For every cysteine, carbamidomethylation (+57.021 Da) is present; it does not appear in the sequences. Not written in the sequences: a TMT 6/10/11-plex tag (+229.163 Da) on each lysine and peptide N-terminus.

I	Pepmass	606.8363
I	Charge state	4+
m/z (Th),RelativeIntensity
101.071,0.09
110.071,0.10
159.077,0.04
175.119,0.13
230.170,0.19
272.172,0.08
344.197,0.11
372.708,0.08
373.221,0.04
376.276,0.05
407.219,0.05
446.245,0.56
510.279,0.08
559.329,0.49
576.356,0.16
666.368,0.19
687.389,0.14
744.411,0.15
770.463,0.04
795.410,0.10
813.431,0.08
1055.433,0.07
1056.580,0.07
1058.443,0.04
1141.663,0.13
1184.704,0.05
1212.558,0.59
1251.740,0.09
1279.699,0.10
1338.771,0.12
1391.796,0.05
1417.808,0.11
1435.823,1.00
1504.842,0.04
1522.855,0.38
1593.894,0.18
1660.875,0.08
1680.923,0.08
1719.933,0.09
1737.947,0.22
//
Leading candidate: TDLQGSASPSKVEGVHTPR
Probability: 99%
Error: -0.6 ppm
Explained intensity: 75%
Bond coverage: 15 of 18
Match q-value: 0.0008
Source protein: Phosphofurin acidic cluster sorting protein 1 (PACS1, Q6VY07)
Precursor neutral mass: 2423.316 Da
Residues the ladder does not order: T1-D2, K11-V12, G14-V15
Assigned peaks: 101.071 immonium Q, 110.071 immonium H, 159.077 internal-SA, 175.119 y1, 230.170 cleaved tag, 272.172 y2, 373.221 y3, 446.245 b2, 510.279 y4, 559.329 b3, 666.368 y6, 687.389 b4, 744.411 b5, 770.463 internal-PSKVE, 795.410 y7, 813.431 b6-H2O, 1251.740 y9, 1338.771 y10, 1417.808 y11-H2O, 1435.823 y11, 1504.842 y12-H2O, 1522.855 y12, 1593.894 y13, 1680.923 y14, 1719.933 y15-H2O, 1737.947 y15

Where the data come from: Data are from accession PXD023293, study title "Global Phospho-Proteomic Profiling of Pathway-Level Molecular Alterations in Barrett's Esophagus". Biological source: Homo sapiens. Sample details: material: esophageal biopsy; multiplexed: Barrett's esophagus, paired adjacent normal and non-Barrett's control biopsies. Digestion protease: trypsin. Spectrometer: Q Exactive HF-X. Fragment peaks have been charge-reduced to 1+ wherever their charge could be determined.